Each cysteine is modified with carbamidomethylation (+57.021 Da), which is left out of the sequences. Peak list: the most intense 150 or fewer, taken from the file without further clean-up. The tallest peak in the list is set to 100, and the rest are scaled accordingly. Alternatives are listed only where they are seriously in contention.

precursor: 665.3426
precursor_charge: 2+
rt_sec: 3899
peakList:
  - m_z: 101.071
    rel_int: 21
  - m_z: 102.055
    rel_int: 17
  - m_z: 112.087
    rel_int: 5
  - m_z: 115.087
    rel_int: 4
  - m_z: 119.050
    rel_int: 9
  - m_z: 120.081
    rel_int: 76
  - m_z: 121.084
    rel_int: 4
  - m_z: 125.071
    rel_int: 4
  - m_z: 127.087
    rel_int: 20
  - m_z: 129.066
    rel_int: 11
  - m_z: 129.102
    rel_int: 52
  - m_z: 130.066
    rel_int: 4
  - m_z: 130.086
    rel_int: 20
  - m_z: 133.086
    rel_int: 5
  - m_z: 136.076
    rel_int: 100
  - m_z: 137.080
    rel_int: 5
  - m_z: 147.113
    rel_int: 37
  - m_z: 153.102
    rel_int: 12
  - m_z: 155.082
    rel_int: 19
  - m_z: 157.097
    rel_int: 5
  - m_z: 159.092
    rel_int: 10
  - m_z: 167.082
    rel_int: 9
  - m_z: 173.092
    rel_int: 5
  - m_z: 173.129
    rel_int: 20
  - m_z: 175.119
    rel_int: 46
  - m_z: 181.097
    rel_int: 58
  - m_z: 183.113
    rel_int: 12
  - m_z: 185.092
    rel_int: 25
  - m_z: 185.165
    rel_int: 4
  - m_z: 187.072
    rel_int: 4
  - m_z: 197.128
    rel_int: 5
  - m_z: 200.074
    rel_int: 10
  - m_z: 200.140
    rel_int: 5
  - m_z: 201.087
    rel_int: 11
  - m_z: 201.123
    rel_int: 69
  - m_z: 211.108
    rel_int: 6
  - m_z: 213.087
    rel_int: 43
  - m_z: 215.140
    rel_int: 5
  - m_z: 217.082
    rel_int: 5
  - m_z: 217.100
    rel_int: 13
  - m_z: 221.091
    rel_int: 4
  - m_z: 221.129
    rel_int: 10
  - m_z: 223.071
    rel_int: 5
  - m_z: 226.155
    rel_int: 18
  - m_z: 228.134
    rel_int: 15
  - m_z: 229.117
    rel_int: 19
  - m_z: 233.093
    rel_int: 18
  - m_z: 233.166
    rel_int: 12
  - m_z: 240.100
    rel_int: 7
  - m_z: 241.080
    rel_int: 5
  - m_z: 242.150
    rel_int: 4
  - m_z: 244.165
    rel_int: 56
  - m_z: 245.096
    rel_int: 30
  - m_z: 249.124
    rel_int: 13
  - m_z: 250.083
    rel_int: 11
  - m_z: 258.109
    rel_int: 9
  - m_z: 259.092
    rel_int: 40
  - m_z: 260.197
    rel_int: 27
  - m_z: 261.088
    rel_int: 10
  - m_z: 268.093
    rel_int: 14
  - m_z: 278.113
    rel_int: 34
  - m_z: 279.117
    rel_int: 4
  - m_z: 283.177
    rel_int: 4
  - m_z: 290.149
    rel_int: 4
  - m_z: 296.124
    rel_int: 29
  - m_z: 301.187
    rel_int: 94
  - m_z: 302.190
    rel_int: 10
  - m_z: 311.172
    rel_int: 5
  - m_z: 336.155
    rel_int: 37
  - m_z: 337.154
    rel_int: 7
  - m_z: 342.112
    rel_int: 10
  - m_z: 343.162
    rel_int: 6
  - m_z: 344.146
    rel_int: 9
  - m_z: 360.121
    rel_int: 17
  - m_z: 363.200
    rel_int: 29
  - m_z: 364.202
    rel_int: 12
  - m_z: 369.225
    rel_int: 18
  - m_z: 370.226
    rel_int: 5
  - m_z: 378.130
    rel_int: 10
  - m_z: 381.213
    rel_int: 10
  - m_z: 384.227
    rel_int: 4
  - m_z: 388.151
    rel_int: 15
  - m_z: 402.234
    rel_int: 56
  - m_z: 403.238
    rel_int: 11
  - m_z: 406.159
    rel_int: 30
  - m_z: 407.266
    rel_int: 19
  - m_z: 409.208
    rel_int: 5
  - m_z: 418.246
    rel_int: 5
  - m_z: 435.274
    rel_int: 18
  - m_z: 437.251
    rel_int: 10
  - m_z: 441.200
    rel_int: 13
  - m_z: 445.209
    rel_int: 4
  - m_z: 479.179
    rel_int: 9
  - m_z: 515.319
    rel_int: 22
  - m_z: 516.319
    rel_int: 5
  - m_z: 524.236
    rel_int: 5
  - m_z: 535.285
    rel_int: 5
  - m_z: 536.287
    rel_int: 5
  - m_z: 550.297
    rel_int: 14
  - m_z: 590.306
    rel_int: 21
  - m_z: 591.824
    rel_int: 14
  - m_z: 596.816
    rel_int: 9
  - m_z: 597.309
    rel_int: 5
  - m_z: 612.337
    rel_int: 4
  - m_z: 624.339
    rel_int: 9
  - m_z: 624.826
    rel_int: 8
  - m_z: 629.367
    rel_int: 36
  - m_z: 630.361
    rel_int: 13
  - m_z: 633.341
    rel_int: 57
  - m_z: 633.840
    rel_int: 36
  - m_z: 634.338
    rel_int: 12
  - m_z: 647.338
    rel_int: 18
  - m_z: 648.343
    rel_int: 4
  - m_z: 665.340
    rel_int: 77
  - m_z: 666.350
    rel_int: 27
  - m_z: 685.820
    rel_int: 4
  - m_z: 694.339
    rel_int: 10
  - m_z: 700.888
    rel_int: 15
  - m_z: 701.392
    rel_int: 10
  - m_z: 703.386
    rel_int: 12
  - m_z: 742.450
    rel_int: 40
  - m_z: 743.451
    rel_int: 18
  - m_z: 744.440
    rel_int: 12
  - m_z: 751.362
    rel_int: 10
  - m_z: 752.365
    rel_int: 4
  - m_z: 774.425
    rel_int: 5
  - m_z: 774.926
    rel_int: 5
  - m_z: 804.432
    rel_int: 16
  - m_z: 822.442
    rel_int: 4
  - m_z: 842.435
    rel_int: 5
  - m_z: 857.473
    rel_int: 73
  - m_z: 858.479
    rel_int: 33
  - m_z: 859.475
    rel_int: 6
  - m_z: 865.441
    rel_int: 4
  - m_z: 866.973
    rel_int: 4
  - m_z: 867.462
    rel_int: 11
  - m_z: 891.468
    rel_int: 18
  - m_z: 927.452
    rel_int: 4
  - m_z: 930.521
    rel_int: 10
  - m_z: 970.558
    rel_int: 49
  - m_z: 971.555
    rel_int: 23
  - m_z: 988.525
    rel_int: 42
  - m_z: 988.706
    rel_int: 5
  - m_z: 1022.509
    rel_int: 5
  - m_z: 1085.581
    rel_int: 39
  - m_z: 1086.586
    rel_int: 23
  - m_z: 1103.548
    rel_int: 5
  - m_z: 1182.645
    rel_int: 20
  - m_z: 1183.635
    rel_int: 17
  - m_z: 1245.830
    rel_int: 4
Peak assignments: 147.113 [y1], 244.165 [y2], 301.187 [y3], 402.234 [y4], 515.319 [y5], 629.367 [y6], 742.450 [y7], 857.473 [y8], 970.558 [y9], 1085.581 [y10], 1182.645 [y11], 591.824 [y11^2+], 245.096 [b2], 360.121 [b3], 129.102 [y1-18], 130.086 [y1-17], 226.155 [y2-18], 283.177 [y3-18], 384.227 [y4-18], 612.337 [y6-17], 181.097 [b2-64], 296.124 [b3-64], 342.112 [b3-18], 409.208 [b4-64], 524.236 [b5-64], 751.362 [b7-64], 1022.509 [b10-64], 217.100 [a2], 633.341 [prec-64^2+], 665.340 [prec^2+], 343.162 [DLN internal], 344.146 [DID internal], 441.200 [PDID internal], 302.190 [y3 isotope], 403.238 [y4 isotope], 516.319 [y5 isotope], 633.840 [prec-64^2+ isotope], 634.338 [prec-64^2+ 2nd isotope], 743.451 [y7 isotope], 752.365 [b7-64 isotope], 858.479 [y8 isotope], 859.475 [y8 2nd isotope], 971.555 [y9 isotope], 1086.586 [y10 isotope]
Peptide: M[Oxidation]PDIDLNLTGPK
Assignment confidence: 0.99
Modifications: oxidation on M1
Chemical formula: C57H96N14O20S
Theoretical neutral mass: 1328.6646 Da
Intensity explained: 44%
Bond coverage: 11 of 11
Protein: Neuroblast differentiation-associated protein AHNAK (AHNAK, Q09666)
Residues: 2837-2848
Protein's organism: Homo sapiens
Observed mass: 1328.671 Da

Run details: The sample was prepared from Homo sapiens. Recorded for this sample: material: primary macrophages; treatment: influenza A virus infection (H3N2 Udorn); time: 6 h; extract: phosphopeptide enrichment (iron affinity); method: Q Exactive positive DDA top10 HCD, 110 min gradient. Fragmentation: HCD.